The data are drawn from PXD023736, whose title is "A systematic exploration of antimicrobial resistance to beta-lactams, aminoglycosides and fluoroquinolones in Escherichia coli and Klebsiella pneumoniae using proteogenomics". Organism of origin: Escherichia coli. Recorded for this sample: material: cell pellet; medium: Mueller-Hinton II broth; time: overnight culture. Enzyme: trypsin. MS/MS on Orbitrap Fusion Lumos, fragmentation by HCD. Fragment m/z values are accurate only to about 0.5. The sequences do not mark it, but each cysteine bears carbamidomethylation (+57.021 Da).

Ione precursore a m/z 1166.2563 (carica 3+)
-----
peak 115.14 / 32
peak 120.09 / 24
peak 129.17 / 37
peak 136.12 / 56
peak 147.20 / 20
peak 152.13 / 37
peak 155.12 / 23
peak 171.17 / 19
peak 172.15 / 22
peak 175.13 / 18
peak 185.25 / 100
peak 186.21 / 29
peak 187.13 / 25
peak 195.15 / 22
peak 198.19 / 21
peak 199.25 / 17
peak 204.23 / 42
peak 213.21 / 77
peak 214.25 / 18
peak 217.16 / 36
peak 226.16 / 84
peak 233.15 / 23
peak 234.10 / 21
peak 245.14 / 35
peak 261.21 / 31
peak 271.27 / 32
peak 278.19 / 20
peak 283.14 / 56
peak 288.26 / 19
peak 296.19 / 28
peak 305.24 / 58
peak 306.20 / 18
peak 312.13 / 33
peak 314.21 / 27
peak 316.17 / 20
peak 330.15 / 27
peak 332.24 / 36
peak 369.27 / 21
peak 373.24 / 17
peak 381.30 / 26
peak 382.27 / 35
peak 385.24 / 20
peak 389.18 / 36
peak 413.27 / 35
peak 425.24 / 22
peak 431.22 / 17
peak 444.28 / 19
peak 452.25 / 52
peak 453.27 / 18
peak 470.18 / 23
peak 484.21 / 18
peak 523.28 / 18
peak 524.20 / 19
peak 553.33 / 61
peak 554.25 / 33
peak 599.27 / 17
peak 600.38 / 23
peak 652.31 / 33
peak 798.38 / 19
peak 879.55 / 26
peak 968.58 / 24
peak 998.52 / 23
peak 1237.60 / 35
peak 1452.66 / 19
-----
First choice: IVVGPQPFSVGEEYPW(kyn)LAERDEDGAVVTFTGK
ID confidence: long shot, 25%
Observed mass: 3495.747 Da
Assigned peaks: 185.25 [a2], 213.21 [b2], 553.33 [y5], 305.24 [y3], 136.12 [imm. Y], 452.25 [y4], 204.23 [y2], 129.17 [y1-H2O], 652.31 [y6], 312.13 [b3], 879.55 [y9], 120.09 [imm. F], 968.58 [y26^3+], 195.15 [b2-H2O], 369.27 [b4], 147.20 [y1], 798.38 [y15^2+], 1452.66 [y26^2+], 453.27 [y4 isotope]